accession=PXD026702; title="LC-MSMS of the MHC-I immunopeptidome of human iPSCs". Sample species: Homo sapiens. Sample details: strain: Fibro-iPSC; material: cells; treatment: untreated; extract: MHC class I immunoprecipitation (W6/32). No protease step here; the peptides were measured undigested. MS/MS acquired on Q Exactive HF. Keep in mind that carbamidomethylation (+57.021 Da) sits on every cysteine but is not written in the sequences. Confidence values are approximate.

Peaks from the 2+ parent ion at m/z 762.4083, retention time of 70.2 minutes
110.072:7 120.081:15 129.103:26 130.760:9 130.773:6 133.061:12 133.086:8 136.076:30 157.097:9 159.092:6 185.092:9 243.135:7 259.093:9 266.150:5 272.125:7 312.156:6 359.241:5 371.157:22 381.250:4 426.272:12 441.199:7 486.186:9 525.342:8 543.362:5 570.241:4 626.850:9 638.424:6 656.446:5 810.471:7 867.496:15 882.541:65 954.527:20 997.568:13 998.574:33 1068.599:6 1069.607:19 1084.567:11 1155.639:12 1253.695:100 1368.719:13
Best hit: GVDPSADPELALALR (confident)
Elemental formula: C66H110N18O23 | Monoisotopic mass: 1522.7991 Da | Order taken from the database: G1-V2, P8-E9, A11-L12, A13-R15
Fragment matches:
110.072 7 unknown
120.081 15 unknown
129.103 26 a2
130.760 9 unknown
130.773 6 unknown
133.061 12 unknown
133.086 8 unknown
136.076 30 unknown
157.097 9 b2
159.092 6 unknown
185.092 9 unknown
243.135 7 unknown
259.093 9 unknown
266.150 5 unknown
272.125 7 b3
312.156 6 internal-VDP
359.241 5 y3
371.157 22 internal-DPSA
381.250 4 unknown
426.272 12 unknown
441.199 7 unknown
486.186 9 unknown
525.342 8 unknown
543.362 5 y5
570.241 4 unknown
626.850 9 y12^2
638.424 6 unknown
656.446 5 y6
810.471 7 unknown
867.496 15 unknown
882.541 65 y8
954.527 20 unknown
997.568 13 y9
998.574 33 unknown
1068.599 6 y10
1069.607 19 unknown
1084.567 11 unknown
1155.639 12 y11
1253.695 100 unknown
1368.719 13 unknown